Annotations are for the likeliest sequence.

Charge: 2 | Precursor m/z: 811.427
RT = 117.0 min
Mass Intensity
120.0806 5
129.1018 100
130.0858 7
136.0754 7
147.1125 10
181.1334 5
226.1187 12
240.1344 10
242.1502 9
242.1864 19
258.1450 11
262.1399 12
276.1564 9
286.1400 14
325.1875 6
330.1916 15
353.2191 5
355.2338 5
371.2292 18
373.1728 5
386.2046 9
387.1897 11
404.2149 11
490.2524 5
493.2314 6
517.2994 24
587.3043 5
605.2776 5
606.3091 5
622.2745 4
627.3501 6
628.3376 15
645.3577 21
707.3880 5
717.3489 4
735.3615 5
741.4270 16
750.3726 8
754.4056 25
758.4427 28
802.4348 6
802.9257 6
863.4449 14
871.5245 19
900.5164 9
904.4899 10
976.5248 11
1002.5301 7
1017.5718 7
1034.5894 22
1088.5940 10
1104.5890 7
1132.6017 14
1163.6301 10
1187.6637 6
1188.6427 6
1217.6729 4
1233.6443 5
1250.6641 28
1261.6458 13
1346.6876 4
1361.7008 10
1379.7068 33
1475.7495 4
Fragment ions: y1 (147.1125), y2 (262.1399), y4 (490.2524), y5 (605.2776), b6 (628.3376), b7 (741.4270), b8 (904.4899), b9 (1017.5718), b10 (1132.6017), b11 (1261.6458), b13 (1475.7495), y1-H2O (129.1018), y1-NH3 (130.0858), a11 (1233.6443), Y immonium (136.0754)
Putative peptide: RAETGIIYIDEVDK, probability 99%
Modified residues: none; Calculated monoisotopic mass: 1620.8359 Da; Cleavages seen: 8 of 13; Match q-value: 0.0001; Protein match: ATP-dependent Clp protease ATP-binding subunit ClpX (clpX, P9WPB9); Residues: 177-190; Observed mass: 1620.839 Da
Probable co-eluting peptide: IKESEYLLQLQEK, 2+, precursor 810.95. Ions: b2 (242.1864), y2 (276.1564), b3 (371.2292), y3 (404.2149), y4 (517.2994), b5 (587.3043), y5 (645.3577), b6 (750.3726), y6 (758.4427), y7 (871.5245), y8 (1034.5894), b9 (1104.5890), y9 (1163.6301), b10 (1217.6729), y10 (1250.6641), y11 (1379.7068)

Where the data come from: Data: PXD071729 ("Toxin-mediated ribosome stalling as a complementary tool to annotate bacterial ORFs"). The sample was taken from Mycobacterium tuberculosis H37Rv. Digestion enzyme: trypsin. The peptides were measured on Orbitrap Eclipse.